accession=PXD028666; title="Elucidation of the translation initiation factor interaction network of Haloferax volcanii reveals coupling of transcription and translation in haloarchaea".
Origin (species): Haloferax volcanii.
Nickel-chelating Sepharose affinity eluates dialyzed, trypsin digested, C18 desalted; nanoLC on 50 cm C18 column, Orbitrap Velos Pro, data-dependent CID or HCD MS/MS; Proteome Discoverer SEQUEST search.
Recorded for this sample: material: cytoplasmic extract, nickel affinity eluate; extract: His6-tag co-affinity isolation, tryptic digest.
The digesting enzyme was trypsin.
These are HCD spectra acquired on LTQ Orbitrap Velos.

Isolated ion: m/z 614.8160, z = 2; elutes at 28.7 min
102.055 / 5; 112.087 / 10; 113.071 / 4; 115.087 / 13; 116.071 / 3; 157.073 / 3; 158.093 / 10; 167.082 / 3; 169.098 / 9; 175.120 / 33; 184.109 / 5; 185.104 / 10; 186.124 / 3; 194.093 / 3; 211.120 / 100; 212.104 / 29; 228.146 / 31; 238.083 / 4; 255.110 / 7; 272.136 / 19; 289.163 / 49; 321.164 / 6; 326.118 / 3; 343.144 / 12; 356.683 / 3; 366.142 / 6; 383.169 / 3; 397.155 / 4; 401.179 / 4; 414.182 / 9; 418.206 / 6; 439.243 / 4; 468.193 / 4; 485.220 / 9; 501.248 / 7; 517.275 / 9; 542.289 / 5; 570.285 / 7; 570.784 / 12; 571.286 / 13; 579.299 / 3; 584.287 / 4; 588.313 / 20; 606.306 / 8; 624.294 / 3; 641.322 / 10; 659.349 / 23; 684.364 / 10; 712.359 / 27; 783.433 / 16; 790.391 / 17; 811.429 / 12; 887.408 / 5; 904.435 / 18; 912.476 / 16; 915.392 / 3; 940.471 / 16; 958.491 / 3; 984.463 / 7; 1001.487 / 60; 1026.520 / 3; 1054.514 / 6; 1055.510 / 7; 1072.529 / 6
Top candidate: ARPNMAAVENR
Certainty: confident
Molecular formula: C49H85N19O16S
Mass error: +2.6 ppm
Bonds covered: 10 of 10
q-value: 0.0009
Protein: NUDIX domain-containing protein (JK351_12485, A0A8T5C3S2)
Position in protein: 178-188
Protein's organism: Haloferax volcanii
Neutral mass: 1227.617 Da
Peptide ends: one end was not made by the enzyme
Residues the ladder does not order: none
Marked peaks: 211.120 is b2-NH3, 1001.487 is y9, 289.163 is y2, 175.120 is y1, 228.146 is b2, 212.104 is internal PN, 712.359 is b7, 659.349 is y6, 588.313 is y5, 272.136 is y2-NH3, 904.435 is y8, 790.391 is y7, 940.471 is b9, 912.476 is a9, 783.433 is a8, 571.286 is y5-NH3, 343.144 is internal PNM, 811.429 is b8, 570.784 is y10-NH3++, 158.093 is y1-NH3, 684.364 is a7, 112.087 is immonium R-NH3, 641.322 is b6, 485.220 is internal PNMAA, 517.275 is y4, 414.182 is internal PNMA, 606.306 is p-NH3++, 501.248 is y9++, 984.463 is y9-NH3, 570.285 is b5, 1055.510 is b10 iso1, 418.206 is y3, 1054.514 is b10, 321.164 is b6++, 184.109 is internal PN-CO, 102.055 is immonium E, 542.289 is a5, 887.408 is y8-NH3, 439.243 is b4, 584.287 is internal PNMAAV, 401.179 is y3-NH3, 1026.520 is a10, 579.299 is y10++, 624.294 is b6-NH3, 356.683 is b7++